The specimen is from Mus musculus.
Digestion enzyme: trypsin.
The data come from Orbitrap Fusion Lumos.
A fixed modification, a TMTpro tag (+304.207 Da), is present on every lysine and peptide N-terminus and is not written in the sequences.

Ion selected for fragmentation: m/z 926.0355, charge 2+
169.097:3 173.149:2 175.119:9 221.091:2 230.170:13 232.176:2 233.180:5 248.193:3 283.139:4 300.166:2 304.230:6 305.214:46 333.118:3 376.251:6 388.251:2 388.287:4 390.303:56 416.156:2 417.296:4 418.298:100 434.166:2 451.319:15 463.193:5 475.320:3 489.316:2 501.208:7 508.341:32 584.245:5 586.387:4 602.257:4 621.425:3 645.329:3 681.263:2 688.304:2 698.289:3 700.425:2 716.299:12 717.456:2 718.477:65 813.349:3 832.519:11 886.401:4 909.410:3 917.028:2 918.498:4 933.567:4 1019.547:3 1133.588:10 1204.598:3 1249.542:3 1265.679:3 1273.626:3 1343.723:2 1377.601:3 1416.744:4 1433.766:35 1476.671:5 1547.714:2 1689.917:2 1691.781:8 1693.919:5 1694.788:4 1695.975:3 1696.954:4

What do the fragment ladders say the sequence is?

With m/z 926.0355 and charge 2+, the precursor has a neutral mass of 1850.056 Da.

Series: y; read from: C-terminus; start: water plus a proton (19.018):
y1 451.319: +432.301 = K(+304.21)
y2 508.341: +57.022 = G
y3 621.425: +113.084 = L/I
y4 718.477: +97.052 = P
y5 832.519: +114.042 = N
y6 933.567: +101.048 = T
y(n) 1265.679: +332.112 = a gap, not read here
y(n) 1433.766: +168.087 = possibly A + P (order not shown)
Final y -> MH+: 417.30 = L/I with the terminal +304.21

With a proton (1.007) as the starting point, the b ladder from the N-terminus reads:
b1 418.298: +417.291 = L/I with the terminal +304.21
b3 586.387: +168.089 = possibly A + P (order not shown)
b4 700.425: +114.038 = N
b(n) 918.498: +218.073 = possibly A + M(+15.99), or M + S (order not shown)
b(n) 1019.547: +101.049 = T
b(n) 1133.588: +114.041 = N
b(n) 1343.723: +210.135 = possibly L/I + P (order not shown)
MH+ less water exceeds the last b ion by 489.33, corresponding to possibly G + K(+304.21) (order not shown)

Reading, N- to C-terminus: L[168.089]N[218.073]TNPLGK (unresolved stretches are given as masses). I and L are not distinguished.

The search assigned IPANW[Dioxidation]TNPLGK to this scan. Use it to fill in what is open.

- PA: calculated 168.090, observed 168.089
- W[Dioxidation]: calculated 218.069, observed 218.073
Total: 1850.055 Da calculated, 1850.056 Da from the precursor.

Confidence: 90%
Annotated peaks:
169.097: int(PA)
283.139: int(PAN)
305.214: intact tag
333.118: int(NW[Dioxidation])
390.303: a1
416.156: int(NW[Dioxidation]T-18)
418.298: b1
434.166: int(NW[Dioxidation]T)
451.319: y1
501.208: int(PANW[Dioxidation])
508.341: y2
586.387: b3
602.257: int(PANW[Dioxidation]T)
621.425: y3
700.425: b4
716.299: int(PANW[Dioxidation]TN)
718.477: y4
832.519: y5
917.028: precursor-18^2
918.498: b5
933.567: y6
1019.547: b6
1133.588: b7
1265.679: y8
1343.723: b9
1416.744: y10-17
1433.766: y10